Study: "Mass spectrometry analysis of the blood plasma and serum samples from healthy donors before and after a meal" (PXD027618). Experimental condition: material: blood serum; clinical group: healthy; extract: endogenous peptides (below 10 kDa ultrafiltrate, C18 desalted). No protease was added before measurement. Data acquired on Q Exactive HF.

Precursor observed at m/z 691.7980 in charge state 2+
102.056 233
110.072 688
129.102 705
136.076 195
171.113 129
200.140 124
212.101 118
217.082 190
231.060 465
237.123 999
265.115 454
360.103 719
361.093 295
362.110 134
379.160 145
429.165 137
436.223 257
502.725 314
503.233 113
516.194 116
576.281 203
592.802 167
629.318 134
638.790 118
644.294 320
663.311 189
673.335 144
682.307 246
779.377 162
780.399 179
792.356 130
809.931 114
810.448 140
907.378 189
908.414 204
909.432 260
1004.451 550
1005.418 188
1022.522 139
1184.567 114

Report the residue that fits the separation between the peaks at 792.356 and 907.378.
A difference of 115.022 is observed; it matches aspartate (D), residue mass 115.027.

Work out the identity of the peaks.
102.056: imm. E
136.076: imm. Y
237.123: a2
265.115: b2
379.160: b3
429.165: int PDES
502.725: y9^2+
503.233: y9^2+ 13C
516.194: int PDESS
576.281: y5
644.294: int PDESSK
663.311: y6
792.356: y7
907.378: y8
1005.418: b9-NH3

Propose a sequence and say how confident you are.
TYNPDESSKPNM
Est. probability: 0.99

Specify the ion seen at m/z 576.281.
You are looking at y5 at m/z 576.281, which corresponds to the last 5 residues (SKPNM), charge 1+.

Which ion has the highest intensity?
m/z 237.123 corresponds to a2, i.e. the first 2 residues (TY), charge 1+, minus CO.

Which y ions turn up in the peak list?
y5, y6, y7, y8 and y9.